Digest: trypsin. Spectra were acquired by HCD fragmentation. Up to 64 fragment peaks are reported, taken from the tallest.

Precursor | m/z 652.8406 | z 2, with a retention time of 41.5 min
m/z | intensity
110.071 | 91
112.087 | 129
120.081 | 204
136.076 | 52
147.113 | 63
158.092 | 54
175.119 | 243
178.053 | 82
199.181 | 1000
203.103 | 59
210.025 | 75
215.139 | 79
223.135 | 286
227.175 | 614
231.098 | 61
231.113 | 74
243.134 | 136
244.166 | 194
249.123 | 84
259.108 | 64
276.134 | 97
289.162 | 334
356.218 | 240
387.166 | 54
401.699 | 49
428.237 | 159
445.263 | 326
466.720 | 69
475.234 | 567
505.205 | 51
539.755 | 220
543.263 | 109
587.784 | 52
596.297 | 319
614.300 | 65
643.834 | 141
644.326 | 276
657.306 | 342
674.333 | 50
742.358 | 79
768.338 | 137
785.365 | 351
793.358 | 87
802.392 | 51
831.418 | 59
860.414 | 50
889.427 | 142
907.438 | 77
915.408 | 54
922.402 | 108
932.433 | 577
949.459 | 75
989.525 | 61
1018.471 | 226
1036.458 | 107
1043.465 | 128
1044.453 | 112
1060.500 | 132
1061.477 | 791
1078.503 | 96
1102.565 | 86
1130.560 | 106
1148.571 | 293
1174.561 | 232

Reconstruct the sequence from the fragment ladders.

The precursor is at m/z 652.8406, its charge is 2+, and its neutral mass is 1303.667 Da.

We read the y series from the C-terminus, starting from water plus a proton (19.018):
y1 175.119: +156.101 = R
y? 289.162: +114.043 = maybe N, or G + G
y? 445.263: +156.101 = R
y? 674.333: +229.070 = tentatively D + N, order unknown
y? 802.392: +128.059 = Q
y? 949.459: +147.067 = F
y? 1078.503: +129.044 = E
The gap from the last y ion to the whole peptide (MH+) is 226.17, which corresponds to maybe L/I + L/I

Beginning at a proton (1.007), read the b ions from the N-terminus:
b2 227.175: +226.168 = maybe L/I + L/I
b3 356.218: +129.043 = E
b? 860.414: +504.196 = an open gap
b? 1130.560: +270.146 = tentatively N + R, order unknown
Between the last b ion and the whole peptide (MH+ - H2O): 156.10 = R

Together the steps give <226.168>EFQ<229.070>R<114.043>R, with each open stretch written as its mass.

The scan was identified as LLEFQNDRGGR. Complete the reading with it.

LL accounts for the 226.168 gap (calc. 226.168).
ND accounts for the 229.070 gap (calc. 229.070).
GG accounts for the 114.043 gap (calc. 114.043).
The whole peptide comes to 1303.663 Da, against 1303.667 measured.

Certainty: confident
Marked peaks: Imm-R-17 112.087, Imm-F 120.081, y(1)-17 158.092, y(1) 175.119, a(2) 199.181, LE-28 internal 215.139, b(2) 227.175, LE internal 243.134, FQ internal 276.134, y(3) 289.162, b(3) 356.218, y(7)^2 401.699, y(4)-17 428.237, y(4) 445.263, y(8)-17^2 466.720, y(8)^2 475.234, FQND internal 505.205, y(9)^2 539.755, y(5)-17 543.263, y(10)-17^2 587.784, y(10)^2 596.297, parent-18^2 643.834, parent-17^2 644.326, y(6)-17 657.306, y(6) 674.333, y(7)-17 785.365, y(7) 802.392, b(7) 860.414, y(8)-17 932.433, y(8) 949.459, y(9)-18 1060.500, y(9)-17 1061.477, y(9) 1078.503, a(10) 1102.565, b(10) 1130.560, y(10)-17 1174.561